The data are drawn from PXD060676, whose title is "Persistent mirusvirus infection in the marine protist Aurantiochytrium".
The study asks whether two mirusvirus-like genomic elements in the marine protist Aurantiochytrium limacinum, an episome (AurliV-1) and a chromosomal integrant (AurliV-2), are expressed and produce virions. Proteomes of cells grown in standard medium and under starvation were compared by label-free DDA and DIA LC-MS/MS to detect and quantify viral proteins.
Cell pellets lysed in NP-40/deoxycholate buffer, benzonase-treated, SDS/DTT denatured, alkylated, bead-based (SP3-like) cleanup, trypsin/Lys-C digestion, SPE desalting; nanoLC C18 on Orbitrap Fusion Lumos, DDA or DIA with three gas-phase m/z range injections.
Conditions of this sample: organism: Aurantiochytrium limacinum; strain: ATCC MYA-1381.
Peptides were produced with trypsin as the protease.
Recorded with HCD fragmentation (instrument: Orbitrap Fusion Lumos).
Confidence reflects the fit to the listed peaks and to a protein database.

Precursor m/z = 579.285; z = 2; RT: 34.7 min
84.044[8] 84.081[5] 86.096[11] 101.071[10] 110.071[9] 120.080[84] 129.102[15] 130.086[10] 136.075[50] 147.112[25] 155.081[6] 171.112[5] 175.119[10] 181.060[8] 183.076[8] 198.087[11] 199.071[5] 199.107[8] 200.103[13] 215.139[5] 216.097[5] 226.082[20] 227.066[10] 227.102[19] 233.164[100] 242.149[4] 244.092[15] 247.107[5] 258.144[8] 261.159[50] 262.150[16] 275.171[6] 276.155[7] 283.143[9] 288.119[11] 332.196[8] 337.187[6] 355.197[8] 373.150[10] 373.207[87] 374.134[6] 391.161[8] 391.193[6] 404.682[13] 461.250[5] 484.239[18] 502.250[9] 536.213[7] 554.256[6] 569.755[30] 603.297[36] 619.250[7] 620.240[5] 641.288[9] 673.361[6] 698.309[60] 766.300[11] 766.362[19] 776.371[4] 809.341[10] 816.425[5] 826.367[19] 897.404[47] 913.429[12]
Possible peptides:
1) FLAQGSYESR, probability 0.99
Mods: none; Formula: C51H76N14O17; Calculated monoisotopic mass: 1156.5513 Da; Explained intensity: 50%; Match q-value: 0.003; Observed mass: 1156.555 Da; Stretches of unproven order: F1-L2
Peak assignments: 84.04 imm(E-H2O); 86.10 imm(L/I); 101.07 imm(Q); 120.08 imm(F); 136.08 imm(Y); 175.12 y1+; 200.10 internal-AQ; 233.16 a2+; 261.16 b2+; 262.15 y2+; 332.20 b3+; 391.19 y3+; 404.68 y7-H2O++; 554.26 y4+; 641.29 y5+; 698.31 y6+; 809.34 y7-NH3+; 826.37 y7+; 897.40 y8+